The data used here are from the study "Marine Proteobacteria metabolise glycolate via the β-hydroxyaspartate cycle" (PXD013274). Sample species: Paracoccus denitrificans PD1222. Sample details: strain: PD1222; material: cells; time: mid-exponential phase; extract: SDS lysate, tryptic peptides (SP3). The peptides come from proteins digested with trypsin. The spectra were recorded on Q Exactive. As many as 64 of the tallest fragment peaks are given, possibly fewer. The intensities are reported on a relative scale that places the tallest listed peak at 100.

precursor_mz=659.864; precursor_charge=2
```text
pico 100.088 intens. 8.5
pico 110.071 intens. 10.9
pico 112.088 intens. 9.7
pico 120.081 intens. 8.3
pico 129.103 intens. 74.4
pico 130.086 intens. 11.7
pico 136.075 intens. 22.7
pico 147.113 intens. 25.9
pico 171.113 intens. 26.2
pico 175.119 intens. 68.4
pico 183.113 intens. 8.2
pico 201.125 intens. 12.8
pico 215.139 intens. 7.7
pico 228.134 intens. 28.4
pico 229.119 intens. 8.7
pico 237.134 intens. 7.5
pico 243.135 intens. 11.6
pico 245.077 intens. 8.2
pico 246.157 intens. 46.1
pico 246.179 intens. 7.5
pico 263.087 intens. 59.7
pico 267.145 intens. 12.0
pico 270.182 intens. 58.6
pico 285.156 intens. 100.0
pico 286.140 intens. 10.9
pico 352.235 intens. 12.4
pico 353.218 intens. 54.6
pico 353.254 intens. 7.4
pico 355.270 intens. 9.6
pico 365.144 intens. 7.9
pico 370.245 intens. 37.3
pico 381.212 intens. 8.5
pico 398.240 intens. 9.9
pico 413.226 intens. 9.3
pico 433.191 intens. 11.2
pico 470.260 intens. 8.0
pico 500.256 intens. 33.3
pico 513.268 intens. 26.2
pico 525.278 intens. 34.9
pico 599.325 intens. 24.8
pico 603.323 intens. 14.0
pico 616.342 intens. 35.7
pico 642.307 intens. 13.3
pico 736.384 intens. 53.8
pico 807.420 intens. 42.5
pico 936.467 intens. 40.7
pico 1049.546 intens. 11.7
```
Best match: IGVLEAHVSTHR
Probability correct: 0.99
Also possible: none
Formula: C57H95N19O17 | Monoisotopic mass: 1317.7153 Da | Share of listed intensity explained: 38% | From protein: Thioeseterase (Pden_2657, A1B5F0) | Precursor neutral mass: 1317.713 Da | Residues whose order the peaks leave open: T10-H11
Marked peaks: 175.119 y1, 413.226 y3, 500.256 y4, 599.325 y5, 736.384 y6, 807.420 y7, 936.467 y8, 1049.546 y9, 525.278 y9^2+, 603.323 y11^2+, 171.113 b2, 270.182 b3, 110.071 immonium H, 112.088 immonium R-NH3